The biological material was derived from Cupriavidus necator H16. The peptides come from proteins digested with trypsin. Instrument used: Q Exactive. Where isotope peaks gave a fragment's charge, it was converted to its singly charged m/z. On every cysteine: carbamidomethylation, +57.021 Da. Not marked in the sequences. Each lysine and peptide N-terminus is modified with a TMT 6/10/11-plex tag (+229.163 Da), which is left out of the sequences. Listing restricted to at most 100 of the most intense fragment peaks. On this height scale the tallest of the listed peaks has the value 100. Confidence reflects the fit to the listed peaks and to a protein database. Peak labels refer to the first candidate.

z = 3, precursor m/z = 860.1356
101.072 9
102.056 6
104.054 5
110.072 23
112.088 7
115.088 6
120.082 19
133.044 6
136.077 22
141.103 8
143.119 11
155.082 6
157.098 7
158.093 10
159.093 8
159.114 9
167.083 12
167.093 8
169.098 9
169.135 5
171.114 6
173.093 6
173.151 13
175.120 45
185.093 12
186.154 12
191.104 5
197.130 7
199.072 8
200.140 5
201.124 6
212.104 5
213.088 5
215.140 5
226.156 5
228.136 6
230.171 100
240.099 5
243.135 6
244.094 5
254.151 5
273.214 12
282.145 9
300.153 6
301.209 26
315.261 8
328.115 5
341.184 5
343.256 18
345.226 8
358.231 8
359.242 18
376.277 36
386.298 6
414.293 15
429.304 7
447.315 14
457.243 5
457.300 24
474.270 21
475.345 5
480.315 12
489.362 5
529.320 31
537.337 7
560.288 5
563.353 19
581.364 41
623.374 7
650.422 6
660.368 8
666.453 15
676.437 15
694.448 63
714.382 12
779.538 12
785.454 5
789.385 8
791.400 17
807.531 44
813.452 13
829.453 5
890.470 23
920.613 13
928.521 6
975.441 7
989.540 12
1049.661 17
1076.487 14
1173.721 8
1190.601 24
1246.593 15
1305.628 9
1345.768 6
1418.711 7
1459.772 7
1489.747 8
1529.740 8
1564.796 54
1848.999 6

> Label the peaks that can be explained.
175.120 is y1, 359.242 is y3, 474.270 is y4, 975.441 is y9, 1076.487 is y10, 1246.593 is y12, 1529.740 is y15, 343.256 is b1, 480.315 is b2, 581.364 is b3, 694.448 is b4, 807.531 is b5, 920.613 is b6, 1049.661 is b7, 158.093 is y1-NH3, 457.243 is y4-NH3, 563.353 is b3-H2O, 676.437 is b4-H2O, 315.261 is a1, 666.453 is a4, 779.538 is a5, 341.184 is int(PSVG), 102.056 is immonium E, 110.072 is immonium H, 112.088 is immonium R-NH3, 230.171 is intact tag

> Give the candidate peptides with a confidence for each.
1) IHTLIIEPSVGLTDAEADDIAR (prob. 99%)

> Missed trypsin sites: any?
No missed sites.

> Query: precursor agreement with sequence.
The m/z should be 860.1357 in theory, so the error is -0.1 ppm.